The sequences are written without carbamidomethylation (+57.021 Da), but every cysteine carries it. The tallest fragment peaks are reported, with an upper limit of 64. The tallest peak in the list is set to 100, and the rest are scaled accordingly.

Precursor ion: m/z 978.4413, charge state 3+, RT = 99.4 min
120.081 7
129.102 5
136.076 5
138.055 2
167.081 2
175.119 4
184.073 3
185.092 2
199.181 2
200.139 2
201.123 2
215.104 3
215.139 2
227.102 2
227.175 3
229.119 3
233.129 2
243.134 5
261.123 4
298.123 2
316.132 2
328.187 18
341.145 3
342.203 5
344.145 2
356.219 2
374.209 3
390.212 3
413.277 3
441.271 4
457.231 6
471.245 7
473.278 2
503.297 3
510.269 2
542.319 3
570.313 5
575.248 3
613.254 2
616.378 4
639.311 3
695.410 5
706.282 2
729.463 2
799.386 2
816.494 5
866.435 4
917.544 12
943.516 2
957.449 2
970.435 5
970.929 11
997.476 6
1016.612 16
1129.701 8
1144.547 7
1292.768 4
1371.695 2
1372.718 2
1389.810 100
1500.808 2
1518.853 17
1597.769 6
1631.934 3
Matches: {"MTNVEMPSMPSMPENLFMNLESTFR": 0.90}
Modified residues: none; Formula: C125H197N31O40S5; Precursor mass error: +2.8 ppm; Bond coverage: 9 of 24; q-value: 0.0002; Source protein: Vitellogenin domain-containing protein (pum2, A0A8C4GTF6); Position in protein: 1187-1211; Protein's organism: Dicentrarchus labrax; Order not shown by the fragments: M1-E5, P7-M12, P13-L16, N19-L20, S22-F24
Peak annotations:
1144.547,y9
120.081,immonium F
997.476,y8
1597.769,y13
866.435,y7
175.119,y1
639.311,y5
575.248,b5
510.269,y4
706.282,b6
799.386,y13(2+)

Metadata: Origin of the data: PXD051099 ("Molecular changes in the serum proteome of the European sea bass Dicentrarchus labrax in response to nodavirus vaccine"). The sample was taken from Dicentrarchus labrax. The protein sample was treated with trypsin for digestion. Recorded on Orbitrap Exploris 480.